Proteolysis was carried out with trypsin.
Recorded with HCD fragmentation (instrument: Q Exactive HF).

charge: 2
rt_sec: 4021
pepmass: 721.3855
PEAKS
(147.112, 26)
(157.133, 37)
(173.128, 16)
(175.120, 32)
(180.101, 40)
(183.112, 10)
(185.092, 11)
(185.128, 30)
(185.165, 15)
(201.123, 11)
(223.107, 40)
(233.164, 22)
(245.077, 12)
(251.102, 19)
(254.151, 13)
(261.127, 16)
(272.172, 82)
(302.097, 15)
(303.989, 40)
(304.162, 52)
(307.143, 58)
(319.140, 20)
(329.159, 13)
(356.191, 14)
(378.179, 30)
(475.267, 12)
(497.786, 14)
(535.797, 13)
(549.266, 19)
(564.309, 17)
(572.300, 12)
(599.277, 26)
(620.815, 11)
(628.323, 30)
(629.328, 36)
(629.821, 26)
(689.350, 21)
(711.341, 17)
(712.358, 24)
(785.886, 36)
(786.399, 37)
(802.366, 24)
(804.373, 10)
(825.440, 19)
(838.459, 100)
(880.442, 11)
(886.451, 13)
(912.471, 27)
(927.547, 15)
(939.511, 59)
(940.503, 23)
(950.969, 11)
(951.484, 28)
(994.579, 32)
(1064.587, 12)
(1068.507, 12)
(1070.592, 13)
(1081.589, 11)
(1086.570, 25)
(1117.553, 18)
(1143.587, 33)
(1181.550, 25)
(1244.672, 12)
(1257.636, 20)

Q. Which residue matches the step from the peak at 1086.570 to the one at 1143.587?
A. Delta = 57.017; match: glycine (G) (residue mass 57.021).

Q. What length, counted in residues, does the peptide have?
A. Residues: 13.

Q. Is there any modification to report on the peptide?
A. Yes, it is modified: carbamidomethylation on C12.

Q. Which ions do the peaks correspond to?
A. 147.11: y1 +K, 307.14: y2 +C(cam), 378.18: y3 +A, 628.32: y5 +HI, 838.46: y7 +PL, 939.51: y8 +T, 1086.57: y9 +F, 1143.59: y10 +G, 572.30: y10(2+), 1257.64: y11 +N, 629.33: y11(2+), 185.13: b2 +AL, 356.19: b4 +NG, 1064.59: b10, 620.82: y11-NH3(2+), 157.13: a2, 319.14: internal NGF

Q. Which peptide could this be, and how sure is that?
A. ALNGFTPLHIAC(cam)K
Probability: 0.99

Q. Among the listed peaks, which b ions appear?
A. b2, b4 and b10.

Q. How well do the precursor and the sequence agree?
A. Theoretical m/z 721.3847; mass error +1.2 ppm.

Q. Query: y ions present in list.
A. y1, y2, y3, y5, y7, y8, y9, y10 and y11.

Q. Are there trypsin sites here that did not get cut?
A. No site was missed.